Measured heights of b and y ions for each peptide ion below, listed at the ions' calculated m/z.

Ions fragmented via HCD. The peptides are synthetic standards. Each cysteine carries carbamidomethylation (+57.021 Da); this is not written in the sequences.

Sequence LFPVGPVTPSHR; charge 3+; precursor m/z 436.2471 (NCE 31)
pk 175.119 214 y_1+, pk 248.635 406 y_4++, pk 261.160 189 b_2+
pk 299.159 65 y_5++, pk 312.178 63 y_2+, pk 397.219 109 y_7++
pk 399.210 129 y_3+, pk 425.730 266 y_8++, pk 475.264 109 y_9++
pk 496.263 1000 y_4+, pk 514.302 59 b_5+, pk 523.791 352 y_10++
pk 597.310 320 y_5+, pk 696.379 130 y_6+, pk 793.432 169 y_7+
pk 850.453 660 y_8+, pk 949.521 119 y_9+

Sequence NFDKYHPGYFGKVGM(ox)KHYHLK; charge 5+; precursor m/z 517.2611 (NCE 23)
pk 147.113 290 y_1+, pk 260.197 102 y_2+, pk 262.119 226 b_2+
pk 280.663 29 y_4++, pk 349.193 361 y_5++, pk 376.871 124 y_9+++
pk 377.146 53 b_3+, pk 397.256 41 y_3+, pk 403.185 347 b_6++
pk 485.567 65 b_12+++, pk 515.269 199 y_8++, pk 518.589 51 b_13+++
pk 541.954 52 y_13+++, pk 560.319 106 y_4+, pk 560.961 86 y_14+++
pk 561.754 36 b_9++, pk 564.803 318 y_9++, pk 593.312 1000 y_15+++
pk 629.307 139 b_16+++, pk 635.288 42 b_10++, pk 657.361 54 y_11++
pk 663.799 87 b_11++, pk 693.352 66 y_17+++, pk 697.378 105 y_5+
pk 730.895 45 y_12++, pk 777.380 42 b_13++, pk 805.363 175 b_6+

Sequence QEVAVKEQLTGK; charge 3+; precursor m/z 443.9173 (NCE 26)
pk 147.113 64 y_1+, pk 204.134 121 y_2+, pk 258.108 92 b_2+
pk 305.182 158 y_3+, pk 338.187 4 y_6++, pk 357.177 18 b_3+
pk 402.235 540 y_7++, pk 418.266 105 y_4+, pk 451.769 415 y_8++
pk 487.287 1000 y_9++, pk 536.822 583 y_10++, pk 546.325 105 y_5+
pk 592.320 102 b_11++, pk 601.343 89 y_11++, pk 655.377 11 b_6+
pk 675.367 347 y_6+, pk 784.420 14 b_7+, pk 803.462 215 y_7+
pk 902.531 52 y_8+, pk 973.568 25 y_9+

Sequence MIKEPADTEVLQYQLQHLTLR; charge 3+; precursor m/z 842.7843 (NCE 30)
pk 175.119 127 y_1+, pk 245.132 121 b_2+, pk 288.203 59 y_2+
pk 320.200 49 y_5++, pk 373.227 115 b_3+, pk 384.230 21 y_6++
pk 389.251 173 y_3+, pk 440.772 34 y_7++, pk 502.269 603 b_4+
pk 502.335 105 y_4+, pk 508.242 56 b_9++, pk 557.776 37 b_10++
pk 586.333 71 y_9++, pk 639.394 209 y_5+, pk 650.362 60 y_10++
pk 670.359 25 b_6+, pk 678.347 28 b_12++, pk 706.904 80 y_11++
pk 756.438 97 y_12++, pk 767.452 206 y_6+, pk 785.386 31 b_7+
pk 820.960 29 y_13++, pk 871.483 91 y_14++, pk 880.536 200 y_7+
pk 886.434 20 b_8+, pk 928.997 41 y_15++, pk 964.515 81 y_16++
pk 1008.595 212 y_8+, pk 1013.042 1000 y_17++, pk 1015.477 70 b_9+
pk 1069.551 74 b_18++, pk 1077.563 167 y_18++, pk 1114.545 60 b_10+
pk 1141.611 169 y_19++, pk 1171.658 254 y_9+, pk 1227.629 38 b_11+
pk 1299.717 202 y_10+, pk 1355.688 23 b_12+, pk 1412.801 165 y_11+
pk 1511.869 57 y_12+

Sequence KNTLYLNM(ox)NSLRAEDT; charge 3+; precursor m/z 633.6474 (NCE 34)
pk 120.066 1000 y_1+, pk 235.092 530 y_2+, pk 243.145 425 b_2+
pk 344.193 211 b_3+, pk 364.135 30 y_3+, pk 367.216 33 b_6++
pk 424.237 26 b_7++, pk 457.277 475 b_4+, pk 497.755 129 b_8++
pk 591.273 498 y_5+, pk 598.292 36 b_10++, pk 620.340 951 b_5+
pk 704.357 877 y_6+, pk 732.885 53 b_12++, pk 733.424 482 b_6+
pk 791.389 797 y_7+, pk 832.925 64 b_14++, pk 847.467 256 b_7+
pk 890.438 62 b_15++, pk 905.432 812 y_8+, pk 1052.468 123 y_9+
pk 1166.511 55 y_10+

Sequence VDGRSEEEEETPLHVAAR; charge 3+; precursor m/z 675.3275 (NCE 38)
pk 175.119 243 y_1+, pk 215.103 66 b_2+, pk 246.156 55 y_2+
pk 277.164 469 y_5++, pk 317.193 314 y_3+, pk 333.706 48 y_6++
pk 382.232 230 y_7++, pk 416.262 548 y_4+, pk 428.225 43 b_4+
pk 432.756 48 y_8++, pk 451.696 48 b_8++, pk 515.257 29 b_5+
pk 516.217 29 b_9++, pk 553.320 689 y_5+, pk 644.300 95 b_6+
pk 666.405 316 y_6+, pk 755.363 25 y_13++, pk 763.457 1000 y_7+
pk 773.342 186 b_7+, pk 864.505 156 y_8+, pk 902.385 317 b_8+
pk 905.440 45 y_16++, pk 962.953 41 y_17++, pk 993.548 80 y_9+
pk 1031.428 281 b_9+, pk 1160.470 240 b_10+, pk 1261.518 81 b_11+
pk 1358.571 20 b_12+, pk 1471.655 37 b_13+

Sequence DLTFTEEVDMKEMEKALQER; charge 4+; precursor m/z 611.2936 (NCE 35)
pk 175.119 687 y_1+, pk 229.118 1000 b_2+, pk 304.162 120 y_2+
pk 330.166 269 b_3+, pk 372.722 112 y_6++, pk 421.224 41 y_10+++
pk 432.220 260 y_3+, pk 437.243 46 y_7++, pk 464.904 213 y_11+++
pk 502.763 115 y_8++, pk 536.269 87 y_13+++, pk 545.304 304 y_4+
pk 567.285 214 y_9++, pk 579.283 112 y_14+++, pk 616.341 475 y_5+
pk 622.297 129 y_15+++, pk 631.332 260 y_10++, pk 655.980 409 y_16+++
pk 696.852 456 y_11++, pk 705.003 145 y_17+++, pk 738.685 123 y_18+++
pk 754.366 591 y_12++, pk 803.900 435 y_13++, pk 868.421 553 y_14++
pk 873.479 130 y_7+, pk 932.943 441 y_15++, pk 983.466 677 y_16++
pk 1004.519 137 y_8+, pk 1133.562 142 y_9+, pk 1261.657 41 y_10+

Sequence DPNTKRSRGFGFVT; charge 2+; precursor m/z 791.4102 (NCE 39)
pk 120.066 40 y_1+, pk 213.087 46 b_2+, pk 219.134 39 y_2+
pk 327.130 20 b_3+, pk 428.178 16 b_4+, pk 478.257 5 b_8++
pk 506.768 6 b_9++, pk 513.778 10 y_9++, pk 577.825 41 y_10++
pk 608.813 19 b_11++, pk 628.349 23 y_11++, pk 682.347 12 b_12++
pk 685.370 35 y_12++, pk 712.374 56 b_6+, pk 731.881 7 b_13++
pk 733.897 1000 y_13++, pk 783.415 36 y_7+, pk 870.447 63 y_8+
pk 1363.687 11 b_12+